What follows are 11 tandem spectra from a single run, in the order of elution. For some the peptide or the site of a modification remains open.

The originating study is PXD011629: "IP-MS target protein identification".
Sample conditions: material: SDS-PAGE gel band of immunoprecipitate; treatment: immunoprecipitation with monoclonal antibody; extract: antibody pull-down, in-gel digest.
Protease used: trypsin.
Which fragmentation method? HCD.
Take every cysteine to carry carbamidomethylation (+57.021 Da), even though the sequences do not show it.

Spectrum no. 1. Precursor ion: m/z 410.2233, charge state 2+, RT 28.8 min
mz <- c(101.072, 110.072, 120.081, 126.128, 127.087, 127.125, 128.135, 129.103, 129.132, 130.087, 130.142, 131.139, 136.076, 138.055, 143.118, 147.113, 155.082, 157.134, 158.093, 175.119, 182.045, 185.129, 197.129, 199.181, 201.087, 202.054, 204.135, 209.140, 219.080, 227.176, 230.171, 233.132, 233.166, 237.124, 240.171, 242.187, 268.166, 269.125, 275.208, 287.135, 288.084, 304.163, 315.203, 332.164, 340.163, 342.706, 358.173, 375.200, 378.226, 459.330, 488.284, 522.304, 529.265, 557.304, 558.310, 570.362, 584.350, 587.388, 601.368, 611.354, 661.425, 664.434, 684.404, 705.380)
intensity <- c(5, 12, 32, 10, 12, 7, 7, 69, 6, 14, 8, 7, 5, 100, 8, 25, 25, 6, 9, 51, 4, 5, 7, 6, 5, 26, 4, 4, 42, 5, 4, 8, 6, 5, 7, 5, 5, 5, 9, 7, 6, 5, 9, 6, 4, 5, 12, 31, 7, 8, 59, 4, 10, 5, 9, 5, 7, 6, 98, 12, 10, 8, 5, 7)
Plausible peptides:
1. AM(ox)IIAER 85%
2. something unlisted 15%
Mods: oxidation on M2
Precursor error: +0.0 ppm
Observed mass: 818.432 Da
What each peak is:
- b2-CH4SO+, 155.082
- y1-NH3+, 158.093
- y1+, 175.119
- b2+, 219.080
- b3-CH4SO+, 268.166
- y2-NH3+, 287.135
- y2+, 304.163
- b3+, 332.164
- y3-NH3+, 358.173
- y3+, 375.200
- p-CH4SO++, 378.226
- y4+, 488.284
- y5+, 601.368
- y6-CH4SO+, 684.404

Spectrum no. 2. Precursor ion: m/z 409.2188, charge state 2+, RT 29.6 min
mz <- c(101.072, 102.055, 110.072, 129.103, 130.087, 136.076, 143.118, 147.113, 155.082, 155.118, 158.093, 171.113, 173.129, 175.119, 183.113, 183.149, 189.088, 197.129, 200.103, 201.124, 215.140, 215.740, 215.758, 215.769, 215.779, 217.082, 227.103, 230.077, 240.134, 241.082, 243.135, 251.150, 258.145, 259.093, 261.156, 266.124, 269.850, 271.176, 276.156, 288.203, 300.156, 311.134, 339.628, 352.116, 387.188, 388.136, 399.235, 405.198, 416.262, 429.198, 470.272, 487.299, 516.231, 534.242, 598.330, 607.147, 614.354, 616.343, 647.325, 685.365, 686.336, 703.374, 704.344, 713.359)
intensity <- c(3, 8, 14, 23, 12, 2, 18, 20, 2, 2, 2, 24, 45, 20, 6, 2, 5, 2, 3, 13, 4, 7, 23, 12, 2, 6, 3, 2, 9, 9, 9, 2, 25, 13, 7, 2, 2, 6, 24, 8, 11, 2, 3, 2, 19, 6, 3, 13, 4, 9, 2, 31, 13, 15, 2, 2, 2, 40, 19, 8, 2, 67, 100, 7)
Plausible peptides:
1. IGLEEEK 95%
Mods: none
Precursor error: +0.2 ppm
Observed mass: 816.423 Da
What each peak is:
- imm(E), 102.055
- y1-H2O+, 129.103
- y1-NH3+, 130.087
- a2+, 143.118
- y1+, 147.113
- b2+, 171.113
- y2-H2O+, 258.145
- y2+, 276.156
- internal GLE, 300.156
- y3-H2O+, 387.188
- internal EEE, 388.136
- y3+, 405.198
- internal GLEE, 429.198
- y4-H2O+, 516.231
- y4+, 534.242
- y5+, 647.325
- y6-H2O+, 686.336
- y6+, 704.344

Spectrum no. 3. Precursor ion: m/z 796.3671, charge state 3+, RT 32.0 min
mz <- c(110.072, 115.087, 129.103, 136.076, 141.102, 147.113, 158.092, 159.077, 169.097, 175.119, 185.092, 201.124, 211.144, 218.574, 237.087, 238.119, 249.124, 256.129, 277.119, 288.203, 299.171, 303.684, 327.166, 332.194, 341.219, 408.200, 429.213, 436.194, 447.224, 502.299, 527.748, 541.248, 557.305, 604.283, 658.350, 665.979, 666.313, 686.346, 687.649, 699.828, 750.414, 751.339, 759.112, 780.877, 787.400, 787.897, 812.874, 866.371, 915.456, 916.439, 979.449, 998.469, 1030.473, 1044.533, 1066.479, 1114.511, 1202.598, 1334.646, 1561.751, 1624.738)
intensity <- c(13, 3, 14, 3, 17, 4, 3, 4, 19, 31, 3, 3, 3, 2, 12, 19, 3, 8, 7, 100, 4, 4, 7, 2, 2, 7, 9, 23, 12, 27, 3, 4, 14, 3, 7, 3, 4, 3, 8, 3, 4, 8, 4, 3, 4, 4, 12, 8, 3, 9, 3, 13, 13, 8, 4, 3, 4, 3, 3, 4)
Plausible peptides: no confident match
Observed mass: 2386.079 Da

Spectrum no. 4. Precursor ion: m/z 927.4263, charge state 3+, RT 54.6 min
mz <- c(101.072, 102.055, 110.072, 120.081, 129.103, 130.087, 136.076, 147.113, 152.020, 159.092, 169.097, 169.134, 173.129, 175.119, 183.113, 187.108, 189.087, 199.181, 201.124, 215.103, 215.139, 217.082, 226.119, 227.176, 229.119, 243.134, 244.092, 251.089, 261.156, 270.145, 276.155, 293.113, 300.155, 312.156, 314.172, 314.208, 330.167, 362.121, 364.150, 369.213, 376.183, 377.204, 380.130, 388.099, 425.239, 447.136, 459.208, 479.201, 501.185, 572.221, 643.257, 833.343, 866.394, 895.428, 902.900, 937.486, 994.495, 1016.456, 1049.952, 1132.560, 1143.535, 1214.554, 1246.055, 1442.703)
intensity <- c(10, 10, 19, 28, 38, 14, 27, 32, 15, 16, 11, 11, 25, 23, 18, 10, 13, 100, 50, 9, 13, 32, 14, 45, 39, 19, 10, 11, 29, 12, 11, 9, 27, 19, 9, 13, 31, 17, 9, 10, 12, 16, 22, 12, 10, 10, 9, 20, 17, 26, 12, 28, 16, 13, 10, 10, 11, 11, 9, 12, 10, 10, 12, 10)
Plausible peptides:
1. LLSELEYEAWM(ox)EEFKNDM(ox)LTEK 90%
Mods: oxidation on M11 and oxidation on M18
Precursor error: -1.4 ppm
Observed mass: 2779.257 Da
What each peak is:
- imm(E), 102.055
- imm(F), 120.081
- y1-H2O+, 129.103
- y1-NH3+, 130.087
- imm(Y), 136.076
- y1+, 147.113
- imm(W), 159.092
- a2+, 199.181
- b2+, 227.176
- y2+, 276.155
- internal LSE-H2O, 312.156
- b3+, 314.208
- internal LSE, 330.167
- internal YEA, 364.150
- y3+, 377.204
- b4-H2O+, 425.239
- internal SELE, 459.208
- y7+, 866.394
- y8+, 994.495

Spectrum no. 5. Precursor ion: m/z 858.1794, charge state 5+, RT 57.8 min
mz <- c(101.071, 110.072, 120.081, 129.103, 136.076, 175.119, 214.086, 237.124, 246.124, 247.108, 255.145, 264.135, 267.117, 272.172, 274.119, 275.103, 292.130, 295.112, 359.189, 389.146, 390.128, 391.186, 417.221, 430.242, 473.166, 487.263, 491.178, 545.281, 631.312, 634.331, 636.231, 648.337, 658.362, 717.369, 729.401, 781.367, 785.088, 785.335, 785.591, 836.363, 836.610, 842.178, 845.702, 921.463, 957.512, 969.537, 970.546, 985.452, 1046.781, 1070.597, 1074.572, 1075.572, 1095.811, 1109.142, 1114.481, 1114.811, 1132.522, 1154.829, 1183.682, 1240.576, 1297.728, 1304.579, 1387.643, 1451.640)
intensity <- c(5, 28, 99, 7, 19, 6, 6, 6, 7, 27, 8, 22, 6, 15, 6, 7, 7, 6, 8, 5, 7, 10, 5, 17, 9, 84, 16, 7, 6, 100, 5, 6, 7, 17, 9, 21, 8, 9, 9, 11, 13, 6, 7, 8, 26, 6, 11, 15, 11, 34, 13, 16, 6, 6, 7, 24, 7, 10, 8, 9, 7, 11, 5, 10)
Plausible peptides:
1. QYDTYGEEGLKDGHQSSHGDIFSHFFGDFGFM(ox)FGGTPR 90%
Mods: oxidation on M32
Precursor error: +2.5 ppm
Observed mass: 4285.861 Da
What each peak is:
- a1+, 101.071
- imm(H), 110.072
- imm(F), 120.081
- imm(Y), 136.076
- y1+, 175.119
- y2-NH3+, 255.145
- a2+, 264.135
- internal FM(ox)-CO, 267.117
- y2+, 272.172
- b2-H2O+, 274.119
- b2-NH3+, 275.103
- b2+, 292.130
- internal FM(ox), 295.112
- y7-CH4SO++, 359.189
- b3-H2O+, 389.146
- b3-NH3+, 390.128
- y7++, 391.186
- y4+, 430.242
- y5+, 487.263
- b4-NH3+, 491.178
- y6+, 634.331
- y7-CH4SO+, 717.369
- y7+, 781.367
- y9-CH4SO+, 921.463
- y9+, 985.452
- y10+, 1132.522
- y12-CH4SO+, 1240.576
- y12+, 1304.579
- y13-CH4SO+, 1387.643
- y13+, 1451.640

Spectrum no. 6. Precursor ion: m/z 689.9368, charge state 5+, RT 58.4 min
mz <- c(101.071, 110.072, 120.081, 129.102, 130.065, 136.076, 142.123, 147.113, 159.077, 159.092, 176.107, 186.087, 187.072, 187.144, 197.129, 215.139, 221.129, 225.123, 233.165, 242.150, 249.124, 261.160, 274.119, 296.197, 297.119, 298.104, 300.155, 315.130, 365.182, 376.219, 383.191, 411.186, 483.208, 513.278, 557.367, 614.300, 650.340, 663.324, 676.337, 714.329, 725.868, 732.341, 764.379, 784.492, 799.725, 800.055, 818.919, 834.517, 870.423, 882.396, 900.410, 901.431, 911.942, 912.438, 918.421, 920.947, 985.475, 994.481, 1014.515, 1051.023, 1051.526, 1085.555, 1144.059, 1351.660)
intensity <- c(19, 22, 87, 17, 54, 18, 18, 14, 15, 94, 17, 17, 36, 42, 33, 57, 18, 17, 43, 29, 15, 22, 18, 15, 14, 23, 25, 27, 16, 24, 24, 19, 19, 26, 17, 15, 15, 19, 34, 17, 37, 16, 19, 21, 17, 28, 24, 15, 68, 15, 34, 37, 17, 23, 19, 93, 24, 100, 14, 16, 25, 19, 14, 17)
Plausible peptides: unidentified
Observed mass: 3444.648 Da

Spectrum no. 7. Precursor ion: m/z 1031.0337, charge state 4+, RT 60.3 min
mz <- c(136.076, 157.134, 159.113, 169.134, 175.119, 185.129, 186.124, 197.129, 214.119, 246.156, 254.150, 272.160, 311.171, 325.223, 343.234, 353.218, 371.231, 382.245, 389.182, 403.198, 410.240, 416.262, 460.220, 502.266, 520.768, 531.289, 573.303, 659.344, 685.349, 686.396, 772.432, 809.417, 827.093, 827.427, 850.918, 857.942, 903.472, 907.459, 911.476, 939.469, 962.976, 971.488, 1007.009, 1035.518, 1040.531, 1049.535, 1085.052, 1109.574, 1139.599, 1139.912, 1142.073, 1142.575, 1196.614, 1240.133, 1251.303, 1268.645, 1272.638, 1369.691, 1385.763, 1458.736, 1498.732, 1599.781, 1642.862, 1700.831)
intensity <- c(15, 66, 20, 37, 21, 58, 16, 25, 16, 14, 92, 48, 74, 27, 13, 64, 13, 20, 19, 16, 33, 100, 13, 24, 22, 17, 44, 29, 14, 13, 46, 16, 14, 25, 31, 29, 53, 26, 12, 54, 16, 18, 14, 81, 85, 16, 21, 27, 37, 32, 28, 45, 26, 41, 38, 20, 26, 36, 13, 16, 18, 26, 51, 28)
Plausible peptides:
1. ALSVYGLPIRWEAGEPVNVGAQLTTETEVHMLQDGIAR 99%
Mods: none
Precursor error: +0.1 ppm
Observed mass: 4120.106 Da
What each peak is:
- imm(Y), 136.076
- a2+, 157.134
- internal PV-CO, 169.134
- y1+, 175.119
- b2+, 185.129
- internal VN-CO, 186.124
- internal PV, 197.129
- internal VN, 214.119
- y2+, 246.156
- b3-H2O+, 254.150
- b3+, 272.160
- internal PVN, 311.171
- a4+, 343.234
- b4-H2O+, 353.218
- b4+, 371.231
- internal PVNV, 410.240
- y4+, 416.262
- y9++, 520.768
- y5+, 531.289
- b6-H2O+, 573.303
- y6+, 659.344
- y12++, 685.349
- y7+, 772.432
- y23+++, 827.093
- y23+++ M+1, 827.427
- y15++, 850.918
- y8+, 903.472
- y16++, 907.459
- b17-NH3++, 911.476
- y17-NH3++, 962.976
- y17++, 971.488
- y18++, 1007.009
- y19++, 1035.518
- y9+, 1040.531
- y20++, 1085.052
- y10+, 1139.599
- y31+++, 1139.912
- y21++, 1142.073
- y21++ M+1, 1142.575
- y33+++, 1196.614
- y23++, 1240.133
- y11+, 1268.645
- y12+, 1369.691
- b12+, 1385.763
- y13+, 1498.732
- y14+, 1599.781
- b15+, 1642.862
- y15+, 1700.831

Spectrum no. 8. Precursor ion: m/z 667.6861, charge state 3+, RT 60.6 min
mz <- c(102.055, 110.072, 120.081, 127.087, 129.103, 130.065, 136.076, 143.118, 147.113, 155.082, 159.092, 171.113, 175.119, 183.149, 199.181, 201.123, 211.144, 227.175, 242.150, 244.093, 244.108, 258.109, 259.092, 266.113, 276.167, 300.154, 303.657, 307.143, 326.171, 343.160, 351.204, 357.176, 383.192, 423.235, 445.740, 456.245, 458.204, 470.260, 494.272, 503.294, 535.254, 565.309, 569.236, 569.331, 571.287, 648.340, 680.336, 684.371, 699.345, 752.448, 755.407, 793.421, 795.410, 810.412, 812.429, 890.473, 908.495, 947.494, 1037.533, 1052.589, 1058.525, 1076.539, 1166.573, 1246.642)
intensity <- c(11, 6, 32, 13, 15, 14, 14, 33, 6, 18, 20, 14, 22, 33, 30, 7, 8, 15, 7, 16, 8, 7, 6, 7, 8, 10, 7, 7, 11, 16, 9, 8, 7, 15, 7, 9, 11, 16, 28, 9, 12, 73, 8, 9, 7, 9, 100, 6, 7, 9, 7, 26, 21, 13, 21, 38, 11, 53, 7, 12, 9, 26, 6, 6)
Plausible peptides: unidentified
Observed mass: 2000.036 Da

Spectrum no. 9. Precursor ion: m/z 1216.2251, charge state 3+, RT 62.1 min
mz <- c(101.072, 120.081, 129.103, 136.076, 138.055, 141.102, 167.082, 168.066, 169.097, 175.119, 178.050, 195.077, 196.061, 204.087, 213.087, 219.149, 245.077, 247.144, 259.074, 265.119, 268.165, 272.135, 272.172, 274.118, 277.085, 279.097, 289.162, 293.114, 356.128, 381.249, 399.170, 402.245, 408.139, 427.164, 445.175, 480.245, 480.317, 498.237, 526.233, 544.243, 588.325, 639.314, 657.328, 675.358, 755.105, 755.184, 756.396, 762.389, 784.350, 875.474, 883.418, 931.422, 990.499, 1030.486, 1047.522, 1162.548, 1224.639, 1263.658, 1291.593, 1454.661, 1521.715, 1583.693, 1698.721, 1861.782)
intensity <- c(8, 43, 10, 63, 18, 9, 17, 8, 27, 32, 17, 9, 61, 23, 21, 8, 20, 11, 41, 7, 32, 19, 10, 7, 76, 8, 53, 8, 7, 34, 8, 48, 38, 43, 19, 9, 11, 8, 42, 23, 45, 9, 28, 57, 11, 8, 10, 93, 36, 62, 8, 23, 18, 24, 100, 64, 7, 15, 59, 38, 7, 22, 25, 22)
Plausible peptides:
1. EM(ox)PAVLVFKDETYFVYDEYEDGDLSSWINR 99%
Mods: oxidation on M2
Precursor error: +1.0 ppm
Observed mass: 3645.653 Da
What each peak is:
- imm(F), 120.081
- imm(Y), 136.076
- internal PA-CO, 141.102
- internal PA, 169.097
- y1+, 175.119
- b2-CH4SO+, 213.087
- internal VF-CO, 219.149
- internal DE, 245.077
- internal VF, 247.144
- b2-H2O+, 259.074
- internal TY, 265.119
- internal PAV, 268.165
- y2-NH3+, 272.135
- internal SW, 274.118
- b2+, 277.085
- internal YD, 279.097
- y2+, 289.162
- internal EY, 293.114
- b3-H2O+, 356.128
- internal PAVL, 381.249
- y3+, 402.245
- internal YDE, 408.139
- b4-H2O+, 427.164
- b4+, 445.175
- b5-CH4SO+, 480.245
- internal PAVLV, 480.317
- b5-H2O+, 526.233
- b5+, 544.243
- y4+, 588.325
- b6-H2O+, 639.314
- b6+, 657.328
- y5+, 675.358
- b7+, 756.396
- y6+, 762.389
- y7+, 875.474
- y8+, 990.499
- y9-NH3+, 1030.486
- y9+, 1047.522
- y10+, 1162.548
- y11+, 1291.593
- y12+, 1454.661
- y13+, 1583.693
- y14+, 1698.721
- y15+, 1861.782

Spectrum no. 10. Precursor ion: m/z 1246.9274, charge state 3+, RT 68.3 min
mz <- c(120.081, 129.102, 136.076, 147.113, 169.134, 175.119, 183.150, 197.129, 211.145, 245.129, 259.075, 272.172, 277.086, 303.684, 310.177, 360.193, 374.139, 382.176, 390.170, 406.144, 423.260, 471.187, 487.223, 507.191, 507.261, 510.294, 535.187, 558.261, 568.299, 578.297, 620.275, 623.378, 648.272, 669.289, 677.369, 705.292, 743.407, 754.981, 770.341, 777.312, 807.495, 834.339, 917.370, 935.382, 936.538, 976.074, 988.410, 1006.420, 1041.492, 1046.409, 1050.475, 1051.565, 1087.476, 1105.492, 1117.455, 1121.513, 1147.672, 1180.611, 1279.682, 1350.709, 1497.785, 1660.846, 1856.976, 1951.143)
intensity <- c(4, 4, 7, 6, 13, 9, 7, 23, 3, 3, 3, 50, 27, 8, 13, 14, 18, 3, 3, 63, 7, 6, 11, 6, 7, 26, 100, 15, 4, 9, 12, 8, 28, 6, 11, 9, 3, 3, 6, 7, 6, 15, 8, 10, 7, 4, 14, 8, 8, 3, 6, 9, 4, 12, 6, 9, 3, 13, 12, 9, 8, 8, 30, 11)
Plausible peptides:
1. QFM(ox)EIEPEM(ox)LAMETAVPVYFAVEDEALLSIYK 50%
2. QFM(ox)EIEPEMLAM(ox)ETAVPVYFAVEDEALLSIYK 40%
Observed mass: 3737.760 Da
What each peak is, assuming the first:
- imm(F), 120.081
- y1-H2O+, 129.102
- imm(Y), 136.076
- y1+, 147.113
- internal VP-CO, 169.134
- internal VP, 197.129
- internal M(ox)E-H2O, 259.075
- internal M(ox)E, 277.086
- y5-NH3++, 303.684
- y2+, 310.177
- internal PVY, 360.193
- internal PEM(ox), 374.139
- internal YFA, 382.176
- internal M(ox)EI, 390.170
- b3-NH3+, 406.144
- y3+, 423.260
- internal PEM(ox)L, 487.223
- internal PVYF, 507.261
- y4+, 510.294
- b4-NH3+, 535.187
- internal PEM(ox)LA, 558.261
- internal PVYFA, 578.297
- y5+, 623.378
- b5-NH3+, 648.272
- internal PVYFAV, 677.369
- b6-NH3+, 777.312
- y7+, 807.495
- y8+, 936.538
- y9+, 1051.565
- y10+, 1180.611
- y11+, 1279.682
- y12+, 1350.709
- y13+, 1497.785
- y14+, 1660.846
- y16+, 1856.976

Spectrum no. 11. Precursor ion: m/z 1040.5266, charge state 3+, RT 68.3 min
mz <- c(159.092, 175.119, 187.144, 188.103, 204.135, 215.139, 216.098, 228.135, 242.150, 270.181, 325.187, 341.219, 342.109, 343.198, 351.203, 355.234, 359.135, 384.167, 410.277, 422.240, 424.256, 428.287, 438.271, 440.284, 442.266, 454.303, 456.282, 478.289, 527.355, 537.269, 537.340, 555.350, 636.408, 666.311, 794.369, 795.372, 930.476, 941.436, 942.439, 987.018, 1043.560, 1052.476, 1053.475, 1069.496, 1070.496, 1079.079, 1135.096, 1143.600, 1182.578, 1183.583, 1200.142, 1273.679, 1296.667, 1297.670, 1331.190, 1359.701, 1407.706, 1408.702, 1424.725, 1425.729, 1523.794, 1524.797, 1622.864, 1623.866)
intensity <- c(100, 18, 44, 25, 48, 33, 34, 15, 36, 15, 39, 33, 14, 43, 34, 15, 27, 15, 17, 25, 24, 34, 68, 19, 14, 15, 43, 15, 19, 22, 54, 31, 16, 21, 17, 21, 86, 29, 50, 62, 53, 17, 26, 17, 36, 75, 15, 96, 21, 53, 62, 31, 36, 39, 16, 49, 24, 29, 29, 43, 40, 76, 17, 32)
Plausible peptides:
1. NTWGDFLEAILPLAVQAAMEENVEFRR 90%
Mods: none
Precursor error: +1.1 ppm
Observed mass: 3118.558 Da
What each peak is:
- imm(W), 159.092
- y1+, 175.119
- a2+, 188.103
- b2+, 216.098
- internal VQ, 228.135
- internal WGD, 359.135
- b3-H2O+, 384.167
- y3+, 478.289
- y16++, 930.476
- y17++, 987.018
- y18++, 1043.560
- y19++, 1079.079
- y20-NH3++, 1135.096
- y20++, 1143.600
- y21++, 1200.142
- y22++, 1273.679
- y23++, 1331.190
- y24++, 1359.701
- b14-H2O+, 1523.794
- b15-H2O+, 1622.864
- b15-H2O+ M+1, 1623.866
Likely interfering peptide: TLAGLVVQLLQFQEDAFGK/2 at m/z 1039.07, with y2+ 204.135, b2+ 215.139, b4+ 343.198, y3+ 351.203, y4+ 422.240, b5+ 456.282, y5+ 537.269, b6+ 555.350, y6+ 666.311, y7+ 794.369, y8+ 941.436, y9+ 1069.496, y10+ 1182.578